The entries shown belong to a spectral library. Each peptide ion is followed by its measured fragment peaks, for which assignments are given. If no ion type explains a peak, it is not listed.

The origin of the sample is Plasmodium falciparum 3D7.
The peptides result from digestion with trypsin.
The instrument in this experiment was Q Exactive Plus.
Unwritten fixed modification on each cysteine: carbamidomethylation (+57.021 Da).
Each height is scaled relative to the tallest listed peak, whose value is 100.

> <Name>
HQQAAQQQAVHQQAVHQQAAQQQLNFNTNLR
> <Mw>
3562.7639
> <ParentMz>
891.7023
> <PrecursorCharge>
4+
m/z	intensidad	asignación
101.072	21	imm Q
110.072	100	imm H
175.119	18	y(1)
249.098	27	b(2)-17
257.125	17	internal QQ
266.125	64	b(2)
328.163	11	internal QQA
376.174	11	b(3)-18
394.186	14	b(3)
402.246	11	y(3)
465.222	14	b(4)
496.240	13	b(9)(2+)
503.296	13	y(4)
536.260	11	b(5)
614.306	17	b(11)(2+)
617.340	29	y(5)
640.319	19	b(17)(3+)
664.318	17	b(6)
683.004	46	b(18)(3+)
706.684	40	b(19)(3+)
730.366	21	b(20)(3+)
764.405	35	y(6)
773.049	30	b(21)(3+)
777.878	12	b(14)(2+)
792.384	14	b(7)
815.735	19	b(22)(3+)
827.419	28	b(15)(2+)
858.425	25	b(23)(3+)
878.448	86	y(7)
887.446	26	y(15)(2+)
887.944	43	y(15)(2+)+i
895.945	21	b(16)(2+)
991.533	68	y(8)
1059.519	11	b(19)(2+)
1090.538	28	b(10)
1095.037	12	b(20)(2+)
1119.595	52	y(9)
1230.621	15	y(10)-17
1237.616	13	y(21)(2+)
1247.653	38	y(10)
1375.714	20	y(11)
1517.779	13	y(13)
Assignment confidence: confident

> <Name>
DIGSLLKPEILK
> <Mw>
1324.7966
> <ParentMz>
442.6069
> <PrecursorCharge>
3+
m/z	intensidad	asignación
129.103	24	y(1)-18
130.087	8	y(1)-17
145.061	1	internal GS
147.113	14	y(1)
199.109	1	internal PE-28
199.181	4	internal LL-28
201.124	100	a(2)
227.103	5	internal PE
227.176	1	internal LL
229.119	7	b(2)
242.187	5	y(2)-18
258.145	11	a(3)
260.197	7	y(2)
300.193	1	y(5)(2+)
340.187	7	internal PEI
364.241	1	y(6)(2+)
371.230	4	internal IGSL
373.281	3	y(3)
420.782	2	y(7)(2+)
453.271	3	internal PEIL
468.285	3	internal LKPE
477.325	3	y(8)(2+)
502.325	1	y(4)
520.840	3	y(9)(2+)
549.351	24	y(10)(2+)
581.367	4	y(5)-18
599.378	23	y(5)
709.462	1	y(6)-18
727.474	14	y(6)
840.558	9	y(7)
Assignment confidence: confident

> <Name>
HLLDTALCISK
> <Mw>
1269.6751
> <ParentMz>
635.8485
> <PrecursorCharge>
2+
m/z	intensidad	asignación
110.072	92	imm H
129.103	38	y(1)-18
130.087	12	y(1)-17
133.043	13	imm C(cam)
147.113	19	y(1)
201.124	6	internal IS
216.135	6	y(2)-18
223.156	79	a(2)
234.145	24	y(2)
251.151	100	b(2)
274.122	6	internal LC
346.224	20	b(3)-18
364.236	8	b(3)
401.203	5	internal LDTA
479.262	9	b(4)
507.261	18	y(4)
602.331	12	y(5)-18
620.351	8	y(5)
626.839	9	parent-18(2+)
651.348	16	b(6)
764.432	15	b(7)
792.432	14	y(7)
907.458	22	y(8)
924.466	16	b(8)
1020.543	81	y(9)
1037.541	5	b(9)
1133.628	25	y(10)
Assignment confidence: confident

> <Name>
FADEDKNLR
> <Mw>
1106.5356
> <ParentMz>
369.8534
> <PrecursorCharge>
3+
m/z	intensidad	asignación
102.056	4	imm E
120.081	100	imm F
158.093	2	y(1)-17
159.077	4	internal AD-28
175.119	8	y(1)
187.072	6	internal AD
191.118	9	a(2)
217.082	6	internal DE-28
219.114	2	b(2)
244.130	1	internal DK
245.077	4	internal DE
257.162	1	y(4)-17(2+)
265.675	3	y(4)(2+)
288.203	4	y(2)
323.188	5	y(5)(2+)
360.105	1	internal DED
378.704	13	y(6)-18(2+)
385.218	2	y(3)-17
387.709	4	y(6)(2+)
402.247	12	y(3)
431.142	1	internal ADED
436.221	2	y(7)-18(2+)
436.712	3	y(7)-17(2+)
445.223	15	y(7)(2+)
471.737	2	y(8)-18(2+)
480.742	19	y(8)(2+)
530.343	11	y(4)
628.344	1	y(5)-17
645.370	11	y(5)
756.403	2	y(6)-18
757.393	2	y(6)-17
774.412	5	y(6)
889.441	2	y(7)
Assignment confidence: confident

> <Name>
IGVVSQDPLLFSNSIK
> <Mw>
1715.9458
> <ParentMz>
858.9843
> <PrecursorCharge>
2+
m/z	intensidad	asignación
101.072	4	imm Q
120.081	43	imm F
129.103	22	y(1)-18
130.087	5	y(1)-17
147.113	12	y(1)
157.097	3	internal GV
171.113	29	b(2)
171.149	9	internal VV-28
173.128	7	internal SI-28
183.150	3	internal PL-28
187.108	11	internal VS
199.145	5	internal VV
201.124	10	internal SI
211.145	10	internal PL
216.099	9	internal SQ
242.187	3	a(3)
244.093	5	internal QD
256.167	14	internal GVV
270.182	77	b(3)
324.228	8	internal PLL
331.125	10	internal SQD
341.255	23	a(4)
347.229	4	y(3)
369.250	10	b(4)
430.195	10	internal VSQD
461.272	11	y(4)
548.307	24	y(5)
681.356	3	b(7)-18
695.372	35	y(6)
699.367	13	b(7)
808.457	15	y(7)
1001.562	8	y(9)-17
1018.597	100	y(9)
1133.623	34	y(10)
1243.658	3	y(11)-18
1244.640	10	y(11)-17
1261.681	13	y(11)
1348.716	54	y(12)
1447.771	10	y(13)
1448.771	11	y(13)+i
Assignment confidence: confident